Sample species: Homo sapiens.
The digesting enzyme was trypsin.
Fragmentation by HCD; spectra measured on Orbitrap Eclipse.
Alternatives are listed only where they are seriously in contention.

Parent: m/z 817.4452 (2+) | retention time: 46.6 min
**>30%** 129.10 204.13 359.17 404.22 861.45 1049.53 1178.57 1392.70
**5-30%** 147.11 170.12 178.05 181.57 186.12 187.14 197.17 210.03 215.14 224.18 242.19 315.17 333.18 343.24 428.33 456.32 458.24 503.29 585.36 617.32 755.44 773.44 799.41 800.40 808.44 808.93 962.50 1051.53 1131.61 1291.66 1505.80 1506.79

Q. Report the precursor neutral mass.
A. Taking the proton mass 1.00728 off the m/z and then multiplying by 2 gives 1632.876 Da.

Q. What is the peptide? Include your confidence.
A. KLTIESTPFNVAEGK
How sure: 0.99

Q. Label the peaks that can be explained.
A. {"y1-H2O": 129.10, "y1": 147.11, "y2-H2O": 186.12, "int(LT-CO)": 187.14, "y2": 204.13, "int(LT)": 215.14, "b2-H2O": 224.18, "b2": 242.19, "y3-H2O": 315.17, "y3": 333.18, "b3": 343.24, "int(PFN)": 359.17, "y4": 404.22, "a4": 428.33, "b4": 456.32, "int(PFNV)": 458.24, "y5": 503.29, "b5": 585.36, "y6": 617.32, "b7-H2O": 755.44, "b7": 773.44, "prec-H2O++": 808.44, "prec-NH3++": 808.93, "y8": 861.45, "y9": 962.50, "y10": 1049.53, "b10": 1131.61, "y11": 1178.57, "y12": 1291.66, "y13": 1392.70, "y14": 1505.80}

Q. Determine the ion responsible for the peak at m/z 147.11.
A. The ion y1 gives the peak at m/z 147.11; it corresponds to the last residue (K), charge 1+.

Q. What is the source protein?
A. Cell adhesion molecule CEACAM5 (CEACAM5, P06731), residues 35 to 49; it is shared, with other genes numbering 1.